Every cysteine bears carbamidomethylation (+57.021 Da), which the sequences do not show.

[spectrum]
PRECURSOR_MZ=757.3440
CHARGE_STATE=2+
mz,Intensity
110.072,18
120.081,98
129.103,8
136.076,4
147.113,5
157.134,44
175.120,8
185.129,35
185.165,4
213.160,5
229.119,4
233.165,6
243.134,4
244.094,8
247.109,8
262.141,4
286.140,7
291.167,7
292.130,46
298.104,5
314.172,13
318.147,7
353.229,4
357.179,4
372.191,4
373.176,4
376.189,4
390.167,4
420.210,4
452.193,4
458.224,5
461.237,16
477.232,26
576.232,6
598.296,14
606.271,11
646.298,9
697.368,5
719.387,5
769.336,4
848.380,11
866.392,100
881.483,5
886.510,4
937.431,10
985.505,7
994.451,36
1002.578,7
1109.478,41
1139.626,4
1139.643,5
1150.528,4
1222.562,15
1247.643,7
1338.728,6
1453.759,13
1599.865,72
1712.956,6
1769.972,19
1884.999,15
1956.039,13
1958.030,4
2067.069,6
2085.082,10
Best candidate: SGFLDGAPYEGEGSK - 0.99
Molecular formula: C66H96N16O25
Theoretical neutral mass: 1512.6733 Da
Cleavages seen: 11 of 14
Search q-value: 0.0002
Source protein: DUF4440 domain-containing protein (SRIMR7_34015, A0ABY3ZAK2)
Protein positions: 107-121
Measured neutral mass: 1512.673 Da
Ion assignments: y1 147.113, y3 291.167, y4 420.210, y5 477.232, y6 606.271, y7 769.336, y8 866.392, y9 937.431, y10 994.451, y11 1109.478, y12 1222.562, b3 292.130, y1-H2O 129.103, y8-H2O 848.380, internal-LD 229.119, internal-DGA 244.094, internal-LDG 286.140, internal-LDGA 357.179, internal-FLD 376.189, internal-PYE 390.167, internal-PYEGE 576.232, immonium F 120.081, immonium Y 136.076

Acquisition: The sample was prepared from Streptomyces rimosus subsp. rimosus. Sample details: material: cells. Digestion of the proteins employed trypsin. Acquired on Q Exactive HF. Note that fragments of known charge are reported as if singly charged.